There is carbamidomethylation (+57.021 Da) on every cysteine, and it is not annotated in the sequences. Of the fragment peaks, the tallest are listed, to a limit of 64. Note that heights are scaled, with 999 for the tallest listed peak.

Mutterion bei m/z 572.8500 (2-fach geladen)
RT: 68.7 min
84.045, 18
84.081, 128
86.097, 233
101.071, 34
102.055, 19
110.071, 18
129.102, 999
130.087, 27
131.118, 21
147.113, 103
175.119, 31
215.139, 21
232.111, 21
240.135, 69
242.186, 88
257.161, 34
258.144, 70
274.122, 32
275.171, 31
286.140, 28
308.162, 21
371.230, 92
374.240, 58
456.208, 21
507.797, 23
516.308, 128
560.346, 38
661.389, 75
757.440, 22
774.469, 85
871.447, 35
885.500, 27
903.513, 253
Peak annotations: 147.113 is y1, 275.171 is y2, 374.240 is y3, 661.389 is y6, 774.469 is y7, 903.513 is y8, 516.308 is y9^2+, 242.186 is b2, 371.230 is b3, 129.102 is y1-H2O, 130.087 is y1-NH3, 257.161 is y2-H2O, 258.144 is y2-NH3, 757.440 is y7-NH3, 885.500 is y8-H2O, 507.797 is y9-NH3^2+, 215.139 is int(LT), 84.045 is imm. E-H2O, 84.081 is imm. K-NH3, 86.097 is imm. L/I, 101.071 is imm. Q, 102.055 is imm. E
Peptide candidates:
- IKELTSVVQK	high, 99%
Formula: C51H93N13O16
Theoretical neutral mass: 1143.6863 Da
Intensity explained: 88%
Backbone bonds with an ion: 7 of 9
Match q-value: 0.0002
Protein: Small ribosomal subunit protein uS3 (rps-3, P48152)
Residues: 68-77
Species: Caenorhabditis elegans
Stretches of unproven order: T5-V7

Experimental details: Taxon: Caenorhabditis elegans. The sample: material: whole animals, neuronal proteins labelled by TurboID; genotype: pan-neuronal pkc-1(A160E) gain of function; pan-neuronal TurboID; time: young adult; extract: streptavidin-enriched proteins, total peptides. Peptides were produced with trypsin as the protease. These are HCD spectra acquired on Q Exactive HF.